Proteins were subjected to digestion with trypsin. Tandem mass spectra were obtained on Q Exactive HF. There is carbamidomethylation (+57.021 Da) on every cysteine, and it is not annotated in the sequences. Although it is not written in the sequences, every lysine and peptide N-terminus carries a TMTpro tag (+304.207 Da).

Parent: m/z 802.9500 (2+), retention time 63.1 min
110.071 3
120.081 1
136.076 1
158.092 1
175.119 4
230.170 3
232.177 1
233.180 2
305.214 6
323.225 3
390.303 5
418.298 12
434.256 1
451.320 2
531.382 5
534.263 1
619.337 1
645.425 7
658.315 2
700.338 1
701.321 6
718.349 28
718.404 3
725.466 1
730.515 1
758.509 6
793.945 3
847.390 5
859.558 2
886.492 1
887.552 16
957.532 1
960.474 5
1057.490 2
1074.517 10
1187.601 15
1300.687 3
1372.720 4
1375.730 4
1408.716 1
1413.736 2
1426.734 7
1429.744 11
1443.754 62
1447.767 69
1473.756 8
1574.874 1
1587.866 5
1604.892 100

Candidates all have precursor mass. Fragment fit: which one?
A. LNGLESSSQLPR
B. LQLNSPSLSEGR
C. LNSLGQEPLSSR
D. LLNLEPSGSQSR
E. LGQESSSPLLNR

(D)
Matched ions (b and y): 3 for A, 3 for B, 3 for C, 12 for D and 3 for E.

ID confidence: firm
Fragment matches: y(1)-17 at 158.09, y(1) at 175.12, cleaved tag at 305.21, a(1) at 390.30, b(1) at 418.30, b(2) at 531.38, y(5) at 534.26, b(3) at 645.43, y(7)-18 at 700.34, y(7)-17 at 701.32, y(7) at 718.35, a(4) at 730.52, b(4) at 758.51, p-18^2+ at 793.95, y(8) at 847.39, a(5) at 859.56, b(5) at 887.55, y(9) at 960.47, y(10)-17 at 1057.49, y(10) at 1074.52, y(11) at 1187.60, p at 1604.89